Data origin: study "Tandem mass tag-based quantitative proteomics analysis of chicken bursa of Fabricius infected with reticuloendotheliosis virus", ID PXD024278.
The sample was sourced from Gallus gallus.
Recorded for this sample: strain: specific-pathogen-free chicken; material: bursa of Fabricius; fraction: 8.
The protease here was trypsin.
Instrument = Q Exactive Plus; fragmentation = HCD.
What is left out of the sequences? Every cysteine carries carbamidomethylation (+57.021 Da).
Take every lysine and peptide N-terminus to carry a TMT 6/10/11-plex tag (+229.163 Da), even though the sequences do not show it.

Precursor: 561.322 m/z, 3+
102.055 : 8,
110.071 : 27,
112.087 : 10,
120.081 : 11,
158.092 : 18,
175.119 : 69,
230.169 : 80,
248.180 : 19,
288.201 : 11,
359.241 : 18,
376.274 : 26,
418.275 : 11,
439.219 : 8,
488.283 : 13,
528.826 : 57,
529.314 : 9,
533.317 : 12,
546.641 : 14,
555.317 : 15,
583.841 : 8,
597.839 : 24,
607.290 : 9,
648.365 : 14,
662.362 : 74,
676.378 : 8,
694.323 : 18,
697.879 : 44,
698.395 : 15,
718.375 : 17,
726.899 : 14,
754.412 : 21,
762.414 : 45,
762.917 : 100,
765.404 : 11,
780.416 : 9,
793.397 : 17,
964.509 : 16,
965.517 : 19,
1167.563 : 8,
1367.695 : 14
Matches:
1. TKFETEQ[+0.9840]ALR, probability 99%
Chemical formula: C69[13C]8H126N16[15N]2O23 | Calculated monoisotopic mass: 1680.9452 Da | Share of listed intensity explained: 49% | Bond coverage: 8 of 9 | Precursor neutral mass: 1680.944 Da
Interpreted peaks:
y1 +R: 175.119
y2 +L: 288.201
y3 +A: 359.241
y4 +Q[+0.9840]: 488.283
y6 +TE: 718.375
y9++ +KFE: 676.378
b3++ +TKF: 418.275
b5++ +ET: 533.317
b6++ +E: 597.839
b7++ +Q[+0.9840]: 662.362
b8++ +A: 697.879
b9++ +L: 754.412
y1-NH3: 158.092
precursor-H2O+++: 555.317
immonium E: 102.055
immonium R-NH3: 112.087
immonium F: 120.081
whole tag: 230.169